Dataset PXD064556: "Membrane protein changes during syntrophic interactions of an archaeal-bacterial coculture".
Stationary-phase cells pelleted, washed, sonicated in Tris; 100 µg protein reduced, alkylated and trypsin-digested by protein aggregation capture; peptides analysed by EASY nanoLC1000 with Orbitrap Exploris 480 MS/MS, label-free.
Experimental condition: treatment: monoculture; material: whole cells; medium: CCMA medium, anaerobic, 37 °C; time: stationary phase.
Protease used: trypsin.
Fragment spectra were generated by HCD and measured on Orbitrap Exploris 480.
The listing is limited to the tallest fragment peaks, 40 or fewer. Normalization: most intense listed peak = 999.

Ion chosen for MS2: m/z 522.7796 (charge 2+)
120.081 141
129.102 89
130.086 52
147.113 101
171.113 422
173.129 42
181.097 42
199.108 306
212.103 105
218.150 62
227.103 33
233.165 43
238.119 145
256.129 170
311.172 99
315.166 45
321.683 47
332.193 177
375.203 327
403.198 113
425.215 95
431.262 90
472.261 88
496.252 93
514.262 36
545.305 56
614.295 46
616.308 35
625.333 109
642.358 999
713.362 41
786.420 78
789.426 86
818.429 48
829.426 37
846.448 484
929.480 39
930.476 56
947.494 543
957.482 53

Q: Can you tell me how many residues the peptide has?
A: Length: 10 residues.

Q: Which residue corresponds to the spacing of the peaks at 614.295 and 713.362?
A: Delta = 99.067; match: valine (V) (residue mass 99.068).

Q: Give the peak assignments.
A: y1 +K = 147.113 | y2 +A = 218.150 | y3 +N = 332.193 | y4 +V = 431.262 | y5 +N = 545.305 | y6 +P = 642.358 | y6 2+ = 321.683 | y7 +F = 789.426 | y8 +G = 846.448 | y9 +T = 947.494 | b2 +PT = 199.108 | b3 +G = 256.129 | b4 +F = 403.198 | b6 +PN = 614.295 | b7 +V = 713.362 | y1-H2O = 129.102 | y1-NH3 = 130.086 | y3-NH3 = 315.166 | y6-NH3 = 625.333 | y8-NH3 = 829.426 | y9-H2O = 929.480 | y9-NH3 = 930.476 | b2-H2O = 181.097 | b3-H2O = 238.119 | a2 = 171.113 | a4 = 375.203 | prec-NH3 2+ = 514.262 | internal PN = 212.103 | internal PNV = 311.172 | internal PNVN = 425.215 | internal PNVNA = 496.252 | immonium F = 120.081

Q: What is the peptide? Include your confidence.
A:
- PTGFPNVNAK [99%]